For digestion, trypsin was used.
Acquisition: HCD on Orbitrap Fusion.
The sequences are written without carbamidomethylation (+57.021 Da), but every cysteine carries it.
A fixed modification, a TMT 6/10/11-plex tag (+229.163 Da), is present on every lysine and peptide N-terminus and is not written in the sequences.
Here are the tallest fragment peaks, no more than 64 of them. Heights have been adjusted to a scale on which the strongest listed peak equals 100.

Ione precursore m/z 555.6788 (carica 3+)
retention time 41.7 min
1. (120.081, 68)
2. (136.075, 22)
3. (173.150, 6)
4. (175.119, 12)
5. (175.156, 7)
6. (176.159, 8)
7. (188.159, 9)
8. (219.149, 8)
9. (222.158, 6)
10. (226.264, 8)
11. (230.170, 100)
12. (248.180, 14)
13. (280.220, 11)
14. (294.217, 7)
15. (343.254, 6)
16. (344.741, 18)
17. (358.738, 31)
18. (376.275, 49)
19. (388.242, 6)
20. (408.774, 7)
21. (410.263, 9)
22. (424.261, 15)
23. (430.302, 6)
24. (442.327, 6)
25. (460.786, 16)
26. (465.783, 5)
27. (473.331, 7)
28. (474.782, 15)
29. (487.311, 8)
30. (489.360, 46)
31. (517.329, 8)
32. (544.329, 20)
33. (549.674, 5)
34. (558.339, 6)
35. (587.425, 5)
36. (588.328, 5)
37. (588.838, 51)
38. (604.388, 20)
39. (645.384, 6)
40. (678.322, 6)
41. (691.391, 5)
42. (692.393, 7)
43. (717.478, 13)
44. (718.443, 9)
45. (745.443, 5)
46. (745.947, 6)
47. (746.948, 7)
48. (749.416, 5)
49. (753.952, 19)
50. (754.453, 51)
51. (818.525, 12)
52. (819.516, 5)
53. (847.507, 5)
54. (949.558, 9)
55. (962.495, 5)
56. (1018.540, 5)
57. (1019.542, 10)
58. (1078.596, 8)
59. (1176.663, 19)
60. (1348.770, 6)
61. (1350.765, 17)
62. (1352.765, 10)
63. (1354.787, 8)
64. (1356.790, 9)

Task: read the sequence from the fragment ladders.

The precursor at m/z 555.6788, charge 3+, has a neutral mass of 1664.015 Da.

The y ladder begins at 19.018 (water plus a proton) and is read from the C-terminus:
y1 376.275: +357.257 = K(+229.16)
y2 489.360: +113.085 = L/I
y3 604.388: +115.028 = D
y4 717.478: +113.090 = L/I
y5 818.525: +101.047 = T
y6 949.558: +131.033 = M
y7 1078.596: +129.038 = E
From the end of the y ladder to the whole peptide (MH+): 586.43 = K(+229.16) with the terminal +229.16

We read the b series from the N-terminus, starting from a proton (1.007):
b1 587.425: +586.418 = K(+229.16) with the terminal +229.16
b3 847.507: +260.082 = maybe E + M; order not shown
b(n) 1176.663: +329.156 = an unresolved gap
From: last b ion; to: whole peptide (MH+ - H2O); difference: 470.35 = maybe K(+229.16) + L/I; order not shown

The peptide matched here is KEMTLDLK; its mass is calculated as 1664.015 Da. The mass differences alone cannot distinguish L from I.

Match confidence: 99%
Peaks accounted for:
* 230.170 = tag ion
* 294.217 = b1++
* 358.738 = b2++
* 376.275 = y1
* 424.261 = b3++
* 465.783 = b4-H2O++
* 474.782 = b4++
* 489.360 = y2
* 549.674 = precursor-H2O+++
* 587.425 = b1
* 588.838 = b6++
* 604.388 = y3
* 645.384 = b7++
* 717.478 = y4
* 818.525 = y5
* 819.516 = a3
* 847.507 = b3
* 949.558 = y6
* 1078.596 = y7
* 1176.663 = b6